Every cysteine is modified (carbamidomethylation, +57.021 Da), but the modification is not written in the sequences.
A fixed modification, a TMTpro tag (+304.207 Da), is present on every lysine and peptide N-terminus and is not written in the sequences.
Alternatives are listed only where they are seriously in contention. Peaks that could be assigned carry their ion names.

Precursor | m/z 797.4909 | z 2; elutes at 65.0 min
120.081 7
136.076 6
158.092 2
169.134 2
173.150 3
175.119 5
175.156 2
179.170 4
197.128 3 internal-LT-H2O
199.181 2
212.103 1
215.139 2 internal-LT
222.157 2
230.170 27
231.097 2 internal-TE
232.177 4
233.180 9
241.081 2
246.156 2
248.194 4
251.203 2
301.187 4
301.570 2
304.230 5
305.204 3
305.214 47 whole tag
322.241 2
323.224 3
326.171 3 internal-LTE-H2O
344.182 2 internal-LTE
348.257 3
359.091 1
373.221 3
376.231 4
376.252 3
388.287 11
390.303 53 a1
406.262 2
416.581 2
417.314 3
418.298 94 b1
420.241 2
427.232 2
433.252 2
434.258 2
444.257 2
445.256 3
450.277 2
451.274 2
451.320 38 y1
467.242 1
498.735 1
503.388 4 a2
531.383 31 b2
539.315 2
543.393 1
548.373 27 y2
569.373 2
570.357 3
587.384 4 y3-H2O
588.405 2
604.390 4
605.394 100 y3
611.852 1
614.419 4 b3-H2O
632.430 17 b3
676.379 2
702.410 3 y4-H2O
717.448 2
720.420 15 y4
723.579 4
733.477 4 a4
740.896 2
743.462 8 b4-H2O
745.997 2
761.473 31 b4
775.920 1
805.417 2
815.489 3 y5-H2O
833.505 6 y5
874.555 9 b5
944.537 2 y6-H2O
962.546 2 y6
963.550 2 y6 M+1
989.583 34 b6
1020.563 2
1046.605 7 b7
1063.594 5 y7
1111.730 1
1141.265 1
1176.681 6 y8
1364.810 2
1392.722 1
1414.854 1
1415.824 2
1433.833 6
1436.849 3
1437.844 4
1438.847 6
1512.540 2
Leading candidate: ILTELDGPK
Posterior probability: 0.99
Chemical formula: C60[13C]14H126N12[15N]4O21; Monoisotopic mass: 1592.9635 Da; Precursor mass error: +2.4 ppm

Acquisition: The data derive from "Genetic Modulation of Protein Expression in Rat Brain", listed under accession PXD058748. This one is from Rattus norvegicus. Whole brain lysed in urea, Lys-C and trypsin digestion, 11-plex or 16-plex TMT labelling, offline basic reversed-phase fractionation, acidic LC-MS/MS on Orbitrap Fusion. Proteins were cut into peptides with trypsin. Which instrument and fragmentation? Orbitrap Fusion and HCD.